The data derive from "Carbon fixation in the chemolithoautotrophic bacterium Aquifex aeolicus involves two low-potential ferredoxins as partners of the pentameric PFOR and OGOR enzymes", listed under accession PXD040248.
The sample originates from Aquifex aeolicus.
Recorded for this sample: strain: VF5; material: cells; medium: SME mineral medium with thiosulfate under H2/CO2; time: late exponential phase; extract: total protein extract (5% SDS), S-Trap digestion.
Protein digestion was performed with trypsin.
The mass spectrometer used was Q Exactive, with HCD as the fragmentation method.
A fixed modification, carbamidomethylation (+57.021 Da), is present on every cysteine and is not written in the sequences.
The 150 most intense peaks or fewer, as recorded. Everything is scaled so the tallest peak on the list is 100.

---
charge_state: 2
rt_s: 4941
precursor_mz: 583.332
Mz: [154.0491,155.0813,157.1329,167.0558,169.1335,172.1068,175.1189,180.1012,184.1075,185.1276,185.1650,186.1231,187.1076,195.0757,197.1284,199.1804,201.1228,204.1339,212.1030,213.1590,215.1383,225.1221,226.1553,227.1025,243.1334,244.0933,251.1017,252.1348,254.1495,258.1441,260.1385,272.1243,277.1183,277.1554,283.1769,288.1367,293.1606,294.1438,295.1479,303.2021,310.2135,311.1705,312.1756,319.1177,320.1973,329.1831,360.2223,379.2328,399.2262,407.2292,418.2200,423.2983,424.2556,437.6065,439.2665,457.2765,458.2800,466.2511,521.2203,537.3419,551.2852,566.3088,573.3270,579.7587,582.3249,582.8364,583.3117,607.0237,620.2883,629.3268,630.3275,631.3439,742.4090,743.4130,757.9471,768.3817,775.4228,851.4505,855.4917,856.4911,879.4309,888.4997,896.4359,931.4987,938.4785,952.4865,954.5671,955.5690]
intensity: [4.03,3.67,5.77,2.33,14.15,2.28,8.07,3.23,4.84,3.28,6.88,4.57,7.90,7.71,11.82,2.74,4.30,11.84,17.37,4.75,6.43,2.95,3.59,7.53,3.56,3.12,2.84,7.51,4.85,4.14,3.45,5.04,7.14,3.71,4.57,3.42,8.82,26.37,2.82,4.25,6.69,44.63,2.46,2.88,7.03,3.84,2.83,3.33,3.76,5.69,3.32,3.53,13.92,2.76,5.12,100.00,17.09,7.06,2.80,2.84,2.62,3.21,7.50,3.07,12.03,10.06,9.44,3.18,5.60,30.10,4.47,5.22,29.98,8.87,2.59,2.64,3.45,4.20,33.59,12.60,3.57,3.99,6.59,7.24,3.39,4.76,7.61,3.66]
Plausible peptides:
  NPVLLGDPGVGK (99%)
Modifications: none | Formula: C52H88N14O16 | Calculated monoisotopic mass: 1164.6503 Da | Matched intensity: 66% | Bonds covered: 8 of 11 | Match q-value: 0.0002 | From protein: ATP-dependent Clp protease (clpC, O67325) | Location: 196-207 | Organism: Aquifex aeolicus | Stretches of unproven order: N1-P2, G6-D7, G11-K12
Annotated peaks:
155.0813: int PG
169.1335: int PV-28
184.1075: a2
185.1650: int VL-28
186.1231: y2-18
187.1076: y2-17
195.0757: b2-17
197.1284: int PV
204.1339: y2
212.1030: b2
213.1590: int VL
254.1495: int PGV
283.1769: a3
293.1606: b3-18
294.1438: b3-17
295.1479: b3-17 M+1
303.2021: y3
310.2135: int PVL
311.1705: b3
312.1756: b3 M+1
360.2223: y4
399.2262: int LLGD
407.2292: b4-17
423.2983: int PVLL
424.2556: b4
457.2765: y5
458.2800: y5 M+1
537.3419: b5
629.3268: y7
630.3275: y7 M+1
742.4090: y8
743.4130: y8 M+1
855.4917: y9
856.4911: y9 M+1
954.5671: y10
955.5690: y10 M+1